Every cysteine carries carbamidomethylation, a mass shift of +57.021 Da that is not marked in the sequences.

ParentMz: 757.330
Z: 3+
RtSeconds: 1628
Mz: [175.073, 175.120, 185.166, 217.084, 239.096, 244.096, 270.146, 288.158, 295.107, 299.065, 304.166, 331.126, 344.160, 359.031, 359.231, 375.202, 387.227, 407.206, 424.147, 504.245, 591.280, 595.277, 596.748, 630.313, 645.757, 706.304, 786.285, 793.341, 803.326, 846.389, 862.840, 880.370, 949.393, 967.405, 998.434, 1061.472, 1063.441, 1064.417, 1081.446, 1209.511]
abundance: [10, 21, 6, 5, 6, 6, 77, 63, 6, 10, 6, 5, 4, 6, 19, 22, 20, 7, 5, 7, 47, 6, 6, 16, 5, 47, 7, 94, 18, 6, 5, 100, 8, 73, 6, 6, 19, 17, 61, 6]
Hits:
#1 SSLVNESETNQNSSSDSEAER, 99%
Mods: none
Residues whose order the peaks leave open: N5-E6, S7-E8, T9-N10
Matched peaks: [(880.370, "y8"), (793.341, "y7"), (270.146, "b3-H2O"), (967.405, "y9"), (288.158, "b3"), (1081.446, "y10"), (591.280, "y5"), (706.304, "y6"), (375.202, "y3"), (175.120, "y1"), (387.227, "b4"), (1063.441, "y10-H2O"), (359.231, "a4"), (1064.417, "y10-NH3"), (630.313, "b6"), (175.073, "b2"), (949.393, "y9-H2O"), (504.245, "y4"), (1209.511, "y11"), (1061.472, "b10"), (596.748, "y11-NH3^2"), (304.166, "y2"), (846.389, "b8"), (244.096, "internal-NE"), (331.126, "internal-NES"), (217.084, "internal-ES"), (344.160, "internal-TNQ")]

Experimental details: organism=Homo sapiens. The protein sample was treated with trypsin for digestion. The spectra were recorded with HCD fragmentation.